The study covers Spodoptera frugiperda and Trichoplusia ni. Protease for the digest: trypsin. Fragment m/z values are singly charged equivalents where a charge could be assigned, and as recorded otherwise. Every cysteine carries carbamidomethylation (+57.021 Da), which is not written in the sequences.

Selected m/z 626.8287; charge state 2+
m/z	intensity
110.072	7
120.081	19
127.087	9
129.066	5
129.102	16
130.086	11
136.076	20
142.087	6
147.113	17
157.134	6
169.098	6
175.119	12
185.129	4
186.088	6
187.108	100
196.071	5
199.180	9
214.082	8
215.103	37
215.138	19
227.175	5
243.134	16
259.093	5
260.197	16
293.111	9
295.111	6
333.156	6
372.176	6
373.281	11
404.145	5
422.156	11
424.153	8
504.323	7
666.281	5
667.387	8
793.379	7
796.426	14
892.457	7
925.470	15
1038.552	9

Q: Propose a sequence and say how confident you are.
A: DVLEEYMLLK
Confidence: 99%

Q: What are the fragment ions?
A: [(147.113, "y1"), (260.197, "y2"), (373.281, "y3"), (504.323, "y4"), (667.387, "y5"), (796.426, "y6"), (925.470, "y7"), (1038.552, "y8"), (215.103, "b2"), (129.102, "y1-H2O"), (130.086, "y1-NH3"), (187.108, "a2"), (199.180, "int. LL-CO"), (215.138, "int. LE-CO"), (227.175, "int. LL"), (243.134, "int. LE"), (259.093, "int. EE"), (293.111, "int. EY"), (295.111, "int. YM"), (372.176, "int. LEE"), (404.145, "int. EEY-H2O"), (422.156, "int. EEY"), (424.153, "int. EYM"), (136.076, "immonium Y")]

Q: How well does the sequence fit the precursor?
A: m/z (calc) = 626.8283; error = +0.6 ppm.

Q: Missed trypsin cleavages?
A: No site was missed.

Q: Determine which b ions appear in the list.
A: b2.

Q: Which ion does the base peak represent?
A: The peak at m/z 187.108 is assigned to a2, which represents the first 2 residues (DV), charge 1+, minus CO.